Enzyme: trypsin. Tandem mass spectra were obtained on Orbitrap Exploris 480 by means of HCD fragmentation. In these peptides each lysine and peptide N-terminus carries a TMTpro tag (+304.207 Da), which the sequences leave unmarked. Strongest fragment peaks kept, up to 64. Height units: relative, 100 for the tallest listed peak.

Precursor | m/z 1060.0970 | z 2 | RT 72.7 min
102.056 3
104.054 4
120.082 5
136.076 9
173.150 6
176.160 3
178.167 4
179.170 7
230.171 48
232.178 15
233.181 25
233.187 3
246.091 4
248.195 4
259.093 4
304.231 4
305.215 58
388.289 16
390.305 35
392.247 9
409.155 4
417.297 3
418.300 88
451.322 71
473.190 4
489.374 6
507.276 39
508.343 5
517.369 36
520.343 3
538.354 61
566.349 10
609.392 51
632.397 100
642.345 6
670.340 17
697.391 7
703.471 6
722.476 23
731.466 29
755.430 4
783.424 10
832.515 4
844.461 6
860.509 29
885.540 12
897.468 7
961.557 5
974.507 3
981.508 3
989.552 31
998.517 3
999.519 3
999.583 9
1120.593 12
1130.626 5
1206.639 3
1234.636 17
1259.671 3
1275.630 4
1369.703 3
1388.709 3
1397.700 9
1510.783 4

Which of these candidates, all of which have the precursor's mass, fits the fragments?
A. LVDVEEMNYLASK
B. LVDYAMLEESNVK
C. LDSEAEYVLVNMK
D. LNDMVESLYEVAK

A, that is, LVDVEEMNYLASK. Matches among the b and y ions: 19 for A, 4 for B, 2 for C and 4 for D.

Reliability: fairly high
Interpreted peaks: imm. E = 102.06, imm. M = 104.05, imm. Y = 136.08, internal MN = 246.09, internal EE = 259.09, cleaved tag = 305.22, a1 = 390.31, internal MNY = 409.16, b1 = 418.30, y1 = 451.32, internal DVEE = 473.19, a2 = 489.37, b2 = 517.37, y2-H2O = 520.34, y2 = 538.35, y3 = 609.39, b3 = 632.40, a4 = 703.47, y4 = 722.48, b4 = 731.47, a5 = 832.52, b5 = 860.51, y5 = 885.54, a6 = 961.56, b6 = 989.55, y6 = 999.58, b7 = 1120.59, y7 = 1130.63, a8 = 1206.64, b8 = 1234.64, y8 = 1259.67, a9 = 1369.70, y9 = 1388.71, b9 = 1397.70, b10 = 1510.78